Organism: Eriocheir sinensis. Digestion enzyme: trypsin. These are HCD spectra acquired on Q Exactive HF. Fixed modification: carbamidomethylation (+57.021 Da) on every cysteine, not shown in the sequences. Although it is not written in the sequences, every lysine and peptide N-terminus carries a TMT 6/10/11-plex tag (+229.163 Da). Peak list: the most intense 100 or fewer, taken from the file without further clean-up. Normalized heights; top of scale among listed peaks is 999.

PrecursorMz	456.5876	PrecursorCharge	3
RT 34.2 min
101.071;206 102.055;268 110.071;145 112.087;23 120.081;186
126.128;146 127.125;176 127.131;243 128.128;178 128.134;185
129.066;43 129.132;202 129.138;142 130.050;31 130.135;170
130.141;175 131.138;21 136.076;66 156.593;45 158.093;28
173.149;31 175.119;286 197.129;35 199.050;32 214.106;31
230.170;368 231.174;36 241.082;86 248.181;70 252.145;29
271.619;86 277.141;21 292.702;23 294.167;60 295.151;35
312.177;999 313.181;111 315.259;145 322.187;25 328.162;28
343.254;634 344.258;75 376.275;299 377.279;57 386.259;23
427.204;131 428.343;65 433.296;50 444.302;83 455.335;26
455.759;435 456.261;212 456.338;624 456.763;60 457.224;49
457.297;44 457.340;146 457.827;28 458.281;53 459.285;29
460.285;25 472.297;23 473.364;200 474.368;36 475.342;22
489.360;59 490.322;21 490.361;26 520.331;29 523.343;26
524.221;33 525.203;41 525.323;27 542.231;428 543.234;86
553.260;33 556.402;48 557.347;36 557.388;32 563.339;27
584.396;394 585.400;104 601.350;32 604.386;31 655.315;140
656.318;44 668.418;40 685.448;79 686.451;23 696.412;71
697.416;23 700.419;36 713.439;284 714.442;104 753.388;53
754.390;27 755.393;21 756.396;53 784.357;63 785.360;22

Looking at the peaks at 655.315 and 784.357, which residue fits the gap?
Difference 129.042, in line with glutamate (E) (residue mass 129.043).

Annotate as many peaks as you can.
101.071 (immonium Q), 102.055 (immonium E), 110.071 (immonium H), 112.087 (immonium R-NH3), 126.128 (tag reporter), 127.125 (tag reporter), 127.131 (tag reporter), 128.128 (tag reporter), 128.134 (tag reporter), 129.132 (tag reporter), 129.138 (tag reporter), 130.135 (tag reporter), 130.141 (tag reporter), 131.138 (tag reporter), 156.593 (y2++), 158.093 (y1-NH3), 175.119 (y1), 214.106 (y3++), 230.170 (whole tag), 231.174 (whole tag isotope), 271.619 (y4++), 294.167 (y2-H2O), 295.151 (y2-NH3), 312.177 (y2), 313.181 (y2 isotope), 315.259 (a1), 328.162 (y5++), 343.254 (b1), 344.258 (b1 isotope), 427.204 (y3), 428.343 (a2), 524.221 (y4-H2O), 525.203 (y4-NH3), 542.231 (y4), 543.234 (y4 isotope), 556.402 (a3), 584.396 (b3), 585.400 (b3 isotope), 655.315 (y5), 656.318 (y5 isotope), 685.448 (a4), 686.451 (a4 isotope), 696.412 (b4-NH3), 697.416 (b4-NH3 isotope), 713.439 (b4), 714.442 (b4 isotope), 784.357 (y6), 785.360 (y6 isotope)

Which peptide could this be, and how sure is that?
1. LLQELN[Deamidated]DHR - high, 99%

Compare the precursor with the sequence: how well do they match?
Calculated m/z: 456.5875; error: +0.1 ppm.